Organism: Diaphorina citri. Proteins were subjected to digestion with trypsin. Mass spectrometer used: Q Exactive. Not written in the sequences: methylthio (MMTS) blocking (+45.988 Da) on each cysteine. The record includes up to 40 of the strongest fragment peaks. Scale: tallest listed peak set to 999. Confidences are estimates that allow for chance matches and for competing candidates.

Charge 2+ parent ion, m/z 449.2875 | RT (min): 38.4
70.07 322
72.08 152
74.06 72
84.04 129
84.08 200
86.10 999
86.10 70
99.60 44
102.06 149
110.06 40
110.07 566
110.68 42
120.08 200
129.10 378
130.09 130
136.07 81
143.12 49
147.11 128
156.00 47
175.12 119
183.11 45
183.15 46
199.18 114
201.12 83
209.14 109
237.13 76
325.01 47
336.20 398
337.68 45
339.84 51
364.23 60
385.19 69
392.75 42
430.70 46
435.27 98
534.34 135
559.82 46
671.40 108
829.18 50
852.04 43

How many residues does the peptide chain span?
7 amino acid residues.

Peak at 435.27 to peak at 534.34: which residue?
The separation is 99.07, consistent with valine (V) at residue mass 99.07.

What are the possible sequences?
{"LIHVIFR": 0.95}

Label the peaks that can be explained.
86.10 imm L/I; 110.07 imm H; 336.20 y5^2; 120.08 imm F; 72.08 imm V; 534.34 y4; 175.12 y1; 199.18 a2; 209.14 internal-HV-CO; 671.40 y5; 435.27 y3; 237.13 internal-HV; 364.23 b3; 392.75 y6^2

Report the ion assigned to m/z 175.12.
m/z: 175.12 | Ion: y1 | Description: the last residue (R), charge 1+

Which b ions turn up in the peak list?
b3.

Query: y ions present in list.
y1, y3, y4, y5 and y6.